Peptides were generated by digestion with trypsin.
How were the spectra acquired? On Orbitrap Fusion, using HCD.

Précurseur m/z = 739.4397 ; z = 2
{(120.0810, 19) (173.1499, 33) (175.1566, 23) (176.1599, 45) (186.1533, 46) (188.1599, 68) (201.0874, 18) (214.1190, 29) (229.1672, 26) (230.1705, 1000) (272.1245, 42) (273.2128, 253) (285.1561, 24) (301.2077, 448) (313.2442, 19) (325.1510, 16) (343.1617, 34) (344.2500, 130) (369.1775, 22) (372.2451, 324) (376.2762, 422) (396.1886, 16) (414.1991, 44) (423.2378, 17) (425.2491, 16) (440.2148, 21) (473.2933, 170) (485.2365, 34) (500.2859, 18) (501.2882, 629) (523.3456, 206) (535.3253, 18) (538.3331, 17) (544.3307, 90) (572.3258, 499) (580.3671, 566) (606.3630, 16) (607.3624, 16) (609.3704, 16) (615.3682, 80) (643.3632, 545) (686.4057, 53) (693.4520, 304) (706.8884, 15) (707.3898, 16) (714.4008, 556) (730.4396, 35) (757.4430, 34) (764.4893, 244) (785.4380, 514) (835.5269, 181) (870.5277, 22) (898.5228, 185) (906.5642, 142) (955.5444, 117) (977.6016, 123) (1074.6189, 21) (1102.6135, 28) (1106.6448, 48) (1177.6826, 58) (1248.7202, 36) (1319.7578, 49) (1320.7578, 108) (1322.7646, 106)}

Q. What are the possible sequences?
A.
* [TMT6plex]-AAEAAAALGFK[TMT6plex] [99%]

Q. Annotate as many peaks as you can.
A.
  376.2762 y1
  523.3456 y2
  580.3671 y3
  693.4520 y4
  764.4893 y5
  835.5269 y6
  906.5642 y7
  977.6016 y8
  1106.6448 y9
  1177.6826 y10
  301.2077 b1
  372.2451 b2
  501.2882 b3
  572.3258 b4
  643.3632 b5
  714.4008 b6
  785.4380 b7
  898.5228 b8
  955.5444 b9
  1102.6135 b10
  273.2128 a1
  344.2500 a2
  473.2933 a3
  544.3307 a4
  615.3682 a5
  686.4057 a6
  757.4430 a7
  870.5277 a8
  1074.6189 a10
  730.4396 precursor-H2O^2+
  201.0874 int. AE
  214.1190 int. AAA
  272.1245 int. AEA
  285.1561 int. AAAA
  343.1617 int. AEAA
  120.0810 imm. F
  230.1705 tag ion

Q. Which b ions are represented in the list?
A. b1, b2, b3, b4, b5, b6, b7, b8, b9 and b10.

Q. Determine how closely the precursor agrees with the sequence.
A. The calculated m/z is 739.4426, so the error is -3.9 ppm.

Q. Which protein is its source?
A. Uncharacterized protein, isoform C (BcDNA:RE30346, Q9VCD9), residues 124 to 134.